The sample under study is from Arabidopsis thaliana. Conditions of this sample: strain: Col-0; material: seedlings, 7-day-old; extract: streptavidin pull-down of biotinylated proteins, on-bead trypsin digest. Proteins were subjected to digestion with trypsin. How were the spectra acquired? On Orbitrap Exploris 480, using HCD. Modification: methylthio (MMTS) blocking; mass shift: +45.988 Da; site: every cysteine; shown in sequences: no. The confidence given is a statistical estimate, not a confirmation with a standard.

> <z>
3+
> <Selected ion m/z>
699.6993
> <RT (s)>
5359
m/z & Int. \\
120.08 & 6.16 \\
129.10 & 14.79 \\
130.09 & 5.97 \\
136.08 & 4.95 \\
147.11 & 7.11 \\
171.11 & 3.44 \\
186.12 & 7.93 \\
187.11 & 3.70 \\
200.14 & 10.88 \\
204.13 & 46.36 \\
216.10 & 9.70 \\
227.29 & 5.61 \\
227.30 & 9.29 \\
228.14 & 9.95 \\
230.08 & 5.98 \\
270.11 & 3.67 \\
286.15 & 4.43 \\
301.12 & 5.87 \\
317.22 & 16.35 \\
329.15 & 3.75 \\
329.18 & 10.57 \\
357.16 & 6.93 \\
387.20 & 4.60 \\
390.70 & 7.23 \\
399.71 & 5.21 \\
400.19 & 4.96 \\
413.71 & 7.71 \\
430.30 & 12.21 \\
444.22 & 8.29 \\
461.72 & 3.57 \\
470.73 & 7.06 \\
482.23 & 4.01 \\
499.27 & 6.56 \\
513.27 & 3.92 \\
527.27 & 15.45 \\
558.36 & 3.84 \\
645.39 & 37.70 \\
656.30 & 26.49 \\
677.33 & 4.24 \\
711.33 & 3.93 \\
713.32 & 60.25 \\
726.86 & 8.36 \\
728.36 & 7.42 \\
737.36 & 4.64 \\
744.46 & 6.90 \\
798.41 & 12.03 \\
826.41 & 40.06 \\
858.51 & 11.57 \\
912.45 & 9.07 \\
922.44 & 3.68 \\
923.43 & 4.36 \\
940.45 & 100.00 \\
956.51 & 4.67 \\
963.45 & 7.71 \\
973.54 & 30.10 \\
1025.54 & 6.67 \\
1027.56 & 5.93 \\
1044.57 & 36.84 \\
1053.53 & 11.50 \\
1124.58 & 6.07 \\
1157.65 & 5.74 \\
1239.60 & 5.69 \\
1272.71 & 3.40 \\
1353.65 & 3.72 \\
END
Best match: RETGPDGLNIADNVSQLIGK
Confidence: 99%
Not ruled out: none
Modified residues: none; Elemental formula: C88H149N27O32; Intensity explained: 90%; Backbone bonds with an ion: 17 of 19; Observed mass: 2096.076 Da; Residues whose order the peaks leave open: R1-E2, P5-D6
Fragment matches:
m/z 147.11: y1
m/z 204.13: y2
m/z 317.22: y3
m/z 430.30: y4
m/z 558.36: y5
m/z 645.39: y6
m/z 744.46: y7
m/z 858.51: y8
m/z 973.54: y9
m/z 1044.57: y10
m/z 1157.65: y11
m/z 286.15: b2
m/z 387.20: b3
m/z 444.22: b4
m/z 656.30: b6
m/z 713.32: b7
m/z 357.16: b7++
m/z 826.41: b8
m/z 413.71: b8++
m/z 940.45: b9
m/z 470.73: b9++
m/z 1053.53: b10
m/z 527.27: b10++
m/z 1124.58: b11
m/z 1239.60: b12
m/z 1353.65: b13
m/z 677.33: b13++
m/z 726.86: b14++
m/z 129.10: y1-H2O
m/z 130.09: y1-NH3
m/z 186.12: y2-H2O
m/z 187.11: y2-NH3
m/z 956.51: y9-NH3
m/z 1027.56: y10-NH3
m/z 922.44: b9-H2O
m/z 923.43: b9-NH3
m/z 461.72: b9-H2O++
m/z 798.41: a8
m/z 912.45: a9
m/z 1025.54: a10
m/z 171.11: int. GL
m/z 200.14: int. LN-CO
m/z 216.10: int. SQ
m/z 228.14: int. LN
m/z 230.08: int. DN
m/z 270.11: int. GPD
m/z 301.12: int. ADN
m/z 329.15: int. DNV
m/z 329.18: int. SQL
m/z 400.19: int. DGLN